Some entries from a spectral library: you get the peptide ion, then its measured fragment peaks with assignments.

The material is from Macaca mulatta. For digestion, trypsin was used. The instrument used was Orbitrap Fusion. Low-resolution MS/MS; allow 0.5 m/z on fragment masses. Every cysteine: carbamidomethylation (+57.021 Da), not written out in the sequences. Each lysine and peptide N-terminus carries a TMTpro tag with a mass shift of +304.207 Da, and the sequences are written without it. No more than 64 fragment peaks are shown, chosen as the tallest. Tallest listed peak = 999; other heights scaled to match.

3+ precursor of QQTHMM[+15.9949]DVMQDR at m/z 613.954
386.2 27
391.3 20
400.2 63
400.7 13
433.3 13
465.8 45 b5++
466.3 14
521.3 20 y8++
539.3 33 b6++
539.8 17
549.3 38 y4
559.2 13
561.3 27 b2
564.8 28
565.3 15
568.1 17
586.6 15
587.0 21
587.4 15
587.8 18
589.8 28 y9++
590.3 20
592.8 999
593.4 303
594.4 30
596.8 84 b7++
597.3 40
599.5 15
608.0 41
608.3 31
608.7 21
644.4 20 b3-H2O
646.3 35 b8++
646.8 26
648.3 68 y5
649.4 24 y5 iso1
662.4 60 b3
663.5 27 b3 iso1
711.9 19
763.3 50 y6
764.4 17 y6 iso1
775.8 16
799.4 26 b4
800.5 16 b4 iso1
801.4 17
801.9 21
810.9 17
833.4 72 b11++
833.9 60
834.4 30
839.9 22
840.4 22
841.8 16
842.4 28
842.9 51
843.5 29
843.9 27
846.4 39
847.4 18
910.4 54 y7
911.4 20 y7 iso1
977.4 18
1041.4 48 y8
1042.4 18 y8 iso1
Probability correct: 0.95